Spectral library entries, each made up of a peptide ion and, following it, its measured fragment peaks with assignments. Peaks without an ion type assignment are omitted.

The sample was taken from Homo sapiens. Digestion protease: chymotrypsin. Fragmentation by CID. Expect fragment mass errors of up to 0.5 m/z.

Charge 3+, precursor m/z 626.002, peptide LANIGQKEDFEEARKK
299.2	11	b3
384.3	6	a4
454.4	25	y7++
558.6	11	b10++ or y14-H2O+++
564.9	47	y14+++
577.5	6	b15+++
588.6	27	y15+++
614.4	19	y5-NH3 or b11-H2O++
620.2	43	prec-H2O+++
704.6	7	y11++
733.1	100	y12++
789.7	32	y13++
846.7	58	y14++
865.4	21	b15++
882.3	8	y15++
969.5	14	b9
Probability correct: 0.99

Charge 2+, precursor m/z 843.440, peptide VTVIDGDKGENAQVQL
359.2	12	y3
664.4	47	b13++
700.3	15	b7
714.0	65	b14++
778.0	97	b15++
828.5	17	b8
834.5	32	prec-H2O++
1014.5	34	b10
1128.6	22	b11
1158.6	19	y11
1199.6	37	b12
1273.6	16	y12
1327.6	47	b13
1426.8	100	b14
1427.7	25	b14 M+1
Probability correct: 0.99

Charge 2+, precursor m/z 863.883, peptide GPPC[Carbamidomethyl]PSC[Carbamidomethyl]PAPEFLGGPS
317.2	15	y4
412.2	33	b4
430.3	31	y5
577.3	13	y6
596.3	13	b6
756.3	100	b7
757.4	57	b7 M+1
803.4	90	y8
855.2	45	prec-H2O++
924.4	86	b9
925.4	50	b9 M+1
971.5	97	y10
972.5	60	y10 M+1
1131.5	17	y11
1132.6	18	b11-H2O
1150.5	21	b11
1151.5	18	b11 M+1
1297.7	40	b12
1298.6	31	b12 M+1
1315.6	42	y13
1410.6	35	b13
1467.6	13	b14
1524.7	23	b15
Probability correct: 0.99

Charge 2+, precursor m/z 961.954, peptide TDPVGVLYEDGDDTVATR
347.2	7	y3
569.3	19	b6
682.4	29	b7
834.4	16	y8
835.4	7	y8 M+1
845.3	29	b8
854.0	100	y16++
949.5	20	y9
952.7	48	prec-H2O++
974.5	9	b9
1078.5	31	y10
1089.5	11	b10
1241.5	47	y11
1242.5	11	y11 M+1
1354.6	55	y12
1355.6	11	y12 M+1
1453.7	7	y13
1510.7	15	y14
Probability correct: 0.99

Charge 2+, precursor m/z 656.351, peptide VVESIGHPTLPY
279.2	46	y2
510.3	9	b5-H2O
528.3	7	b5
557.3	9	y10++ or a6
566.0	11	b11++
590.3	9	y5
647.2	11	prec-H2O++
722.4	7	b7
784.4	25	y7
785.4	7	y7 M+1
920.5	7	b9
984.5	8	y9
1033.6	100	b10
1034.6	32	b10 M+1
1113.6	8	y10
Probability correct: 0.99

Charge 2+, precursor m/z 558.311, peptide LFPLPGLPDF
233.2	2	a2
261.2	4	b2
358.2	6	b3
359.2	1	b3 M+1
378.2	30	y3
379.1	4	y3 M+1
443.3	13	a4
471.3	55	b4
472.3	11	b4 M+1
491.4	2	y4
540.3	16	a5
548.3	3	y5
549.4	5	prec-H2O++
568.2	3	b5
645.3	100	y6
646.3	15	y6 M+1
738.5	30	b7
739.4	8	b7 M+1
855.5	8	y8
856.4	2	y8 M+1
950.5	3	b9
Probability correct: 0.99